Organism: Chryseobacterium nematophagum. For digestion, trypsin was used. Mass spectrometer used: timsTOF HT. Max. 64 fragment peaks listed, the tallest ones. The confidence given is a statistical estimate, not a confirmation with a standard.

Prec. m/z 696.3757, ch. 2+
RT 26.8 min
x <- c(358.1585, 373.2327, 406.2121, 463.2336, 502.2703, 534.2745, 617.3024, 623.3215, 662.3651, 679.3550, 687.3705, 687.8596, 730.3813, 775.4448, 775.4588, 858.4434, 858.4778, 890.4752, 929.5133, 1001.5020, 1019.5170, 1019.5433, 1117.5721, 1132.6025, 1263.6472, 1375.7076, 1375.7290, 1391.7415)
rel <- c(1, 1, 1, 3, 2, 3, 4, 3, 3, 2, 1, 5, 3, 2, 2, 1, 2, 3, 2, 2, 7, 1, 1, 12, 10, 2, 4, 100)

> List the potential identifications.
1. KMLEDLKAGMQK (confident)

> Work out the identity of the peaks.
406.2121 y3 | 463.2336 y4 | 534.2745 y5 | 662.3651 y6 | 775.4448 y7 | 890.4752 y8 | 1019.5170 y9 | 1132.6025 y10 | 1263.6472 y11 | 373.2327 b3 | 502.2703 b4 | 617.3024 b5 | 730.3813 b6 | 858.4778 b7 | 929.5133 b8 | 1117.5721 b10 | 623.3215 b11^2+ | 1001.5020 y9-18 | 687.3705 precursor-18^2+ | 687.8596 precursor-17^2+ | 1391.7415 precursor | 358.1585 internal-LED

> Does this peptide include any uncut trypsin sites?
The peptide has 2, after K1 and K7.

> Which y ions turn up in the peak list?
y3, y4, y5, y6, y7, y8, y9, y10 and y11.

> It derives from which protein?
peptidylprolyl isomerase (D1631_10020, A0A3M7TKY7), residues 223 to 234 (shared; other genes: 1).